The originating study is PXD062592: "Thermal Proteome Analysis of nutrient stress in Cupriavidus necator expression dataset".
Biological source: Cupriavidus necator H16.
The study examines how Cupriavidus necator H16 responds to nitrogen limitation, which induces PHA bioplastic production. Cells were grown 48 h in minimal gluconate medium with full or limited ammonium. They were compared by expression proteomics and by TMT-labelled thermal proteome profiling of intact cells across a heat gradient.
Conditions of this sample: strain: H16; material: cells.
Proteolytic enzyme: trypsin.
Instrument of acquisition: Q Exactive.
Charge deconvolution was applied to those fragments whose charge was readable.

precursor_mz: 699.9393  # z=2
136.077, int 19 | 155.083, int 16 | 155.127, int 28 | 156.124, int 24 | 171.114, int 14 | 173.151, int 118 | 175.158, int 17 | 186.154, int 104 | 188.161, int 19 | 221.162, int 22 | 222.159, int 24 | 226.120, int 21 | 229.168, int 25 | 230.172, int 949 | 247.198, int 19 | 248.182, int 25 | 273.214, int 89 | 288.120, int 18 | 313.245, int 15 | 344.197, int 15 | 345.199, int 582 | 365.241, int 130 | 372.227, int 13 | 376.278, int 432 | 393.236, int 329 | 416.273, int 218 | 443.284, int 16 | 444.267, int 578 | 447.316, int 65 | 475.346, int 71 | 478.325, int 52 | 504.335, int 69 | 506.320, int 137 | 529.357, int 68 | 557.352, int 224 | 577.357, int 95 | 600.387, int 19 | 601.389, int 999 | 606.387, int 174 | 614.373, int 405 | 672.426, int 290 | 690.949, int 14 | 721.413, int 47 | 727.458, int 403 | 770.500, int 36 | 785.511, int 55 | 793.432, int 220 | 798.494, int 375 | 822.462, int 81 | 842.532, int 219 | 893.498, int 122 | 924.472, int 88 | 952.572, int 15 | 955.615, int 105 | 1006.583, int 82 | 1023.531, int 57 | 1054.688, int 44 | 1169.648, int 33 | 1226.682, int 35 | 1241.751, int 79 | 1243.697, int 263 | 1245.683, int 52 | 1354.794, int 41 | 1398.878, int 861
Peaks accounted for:
y(1)	376.278
y(2)	447.316
y(3)	504.335
y(4)	601.389
y(5)	672.426
y(6)	785.511
y(7)	842.532
y(8)	955.615
y(9)	1054.688
b(1)	345.199
b(2)	444.267
b(3)	557.352
b(4)	614.373
b(5)	727.458
b(6)	798.494
b(8)	952.572
a(2)	416.273
a(3)	529.357
a(6)	770.500
parent	1398.878
int PG	155.083
int IG	171.114
int APG	226.120
whole tag	230.172
Possible identities: {"(tmt)-DVIGLAPGAK(tmt)": "almost certain"}
Modifications: a TMT 6/10/11-plex tag on the N-terminus and a TMT 6/10/11-plex tag on K10
Chemical formula: C58[13C]8H113N13[15N]2O17
Calculated monoisotopic mass: 1397.8648 Da
Bond coverage: 9 of 9
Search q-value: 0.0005
From protein: Malic enzyme (NADP) (maeB, Q0KCX7)
Taxon: Cupriavidus necator